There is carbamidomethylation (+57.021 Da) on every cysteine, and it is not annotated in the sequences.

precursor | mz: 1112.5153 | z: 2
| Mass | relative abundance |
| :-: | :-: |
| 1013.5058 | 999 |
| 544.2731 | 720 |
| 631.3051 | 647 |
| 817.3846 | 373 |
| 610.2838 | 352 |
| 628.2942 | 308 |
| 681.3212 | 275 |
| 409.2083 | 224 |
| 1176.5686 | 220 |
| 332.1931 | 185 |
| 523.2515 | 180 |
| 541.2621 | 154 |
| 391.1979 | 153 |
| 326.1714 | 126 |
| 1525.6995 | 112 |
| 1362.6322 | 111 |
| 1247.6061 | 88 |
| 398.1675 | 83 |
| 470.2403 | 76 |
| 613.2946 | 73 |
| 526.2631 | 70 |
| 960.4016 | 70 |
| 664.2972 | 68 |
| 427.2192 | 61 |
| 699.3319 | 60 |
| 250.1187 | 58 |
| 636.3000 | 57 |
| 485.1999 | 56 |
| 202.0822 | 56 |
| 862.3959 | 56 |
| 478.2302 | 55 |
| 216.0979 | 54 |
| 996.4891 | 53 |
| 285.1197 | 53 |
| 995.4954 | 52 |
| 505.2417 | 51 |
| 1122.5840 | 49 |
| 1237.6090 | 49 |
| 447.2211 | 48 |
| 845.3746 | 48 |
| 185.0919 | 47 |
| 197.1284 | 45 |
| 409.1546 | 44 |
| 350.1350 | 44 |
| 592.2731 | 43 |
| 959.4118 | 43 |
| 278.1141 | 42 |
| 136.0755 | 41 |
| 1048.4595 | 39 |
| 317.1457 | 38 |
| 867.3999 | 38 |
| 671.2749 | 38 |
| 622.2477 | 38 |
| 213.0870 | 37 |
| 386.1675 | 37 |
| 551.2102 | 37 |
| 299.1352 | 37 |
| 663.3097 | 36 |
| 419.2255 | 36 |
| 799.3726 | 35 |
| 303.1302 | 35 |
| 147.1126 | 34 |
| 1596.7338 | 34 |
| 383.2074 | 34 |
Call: [Gln->pyro-Glu]-QLTTNSAYDAYPVWSPDGQK (confidence 0.99)
Modified residues: cyclisation to pyroglutamate on the N-terminus | Chemical formula: C100H142N24O34 | Precursor error: +1.8 ppm | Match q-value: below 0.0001 | Precursor neutral mass: 2223.016 Da
Peak labels:
- imm Y, 136.0755
- y1, 147.1126
- internal SP, 185.0919
- a2, 197.1284
- internal NS, 202.0822
- internal PD, 213.0870
- internal TN, 216.0979
- internal TNS-H2O, 285.1197
- internal TTN-H2O, 299.1352
- internal TNS, 303.1302
- internal TTN, 317.1457
- b3, 326.1714
- y3, 332.1931
- internal AYD, 350.1350
- internal PVW, 383.2074
- internal PDGQ, 398.1675
- b4-H2O, 409.2083
- b4, 427.2192
- y4, 447.2211
- internal PVWS, 470.2403
- b5-H2O, 523.2515
- y5-H2O, 526.2631
- b5, 541.2621
- y5, 544.2731
- b6-H2O, 610.2838
- y6-H2O, 613.2946
- b6, 628.2942
- y6, 631.3051
- b7-H2O, 681.3212
- b7, 699.3319
- y7-H2O, 799.3726
- y7, 817.3846
- b8-NH3, 845.3746
- b8, 862.3959
- b9-H2O, 959.4118
- b9-NH3, 960.4016
- y9-H2O, 995.4954
- y9, 1013.5058
- b10, 1048.4595
- y10, 1176.5686
- y11, 1247.6061
- y12, 1362.6322
- y13, 1525.6995
- y14, 1596.7338
Looks chimeric with: NYMEYTWDGSTLTMLGAGSK [z=2] - b2 278.1141, b3 409.1546, y5 419.2255, y12 1122.5840, y13 1237.6090

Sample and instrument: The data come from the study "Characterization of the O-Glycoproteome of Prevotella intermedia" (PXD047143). Organism of origin: Prevotella intermedia ATCC 25611 = DSM 20706. Experimental condition: strain: ATCC 25611. Proteins were digested with trypsin. The mass spectrometer used for acquisition was Orbitrap Fusion Lumos.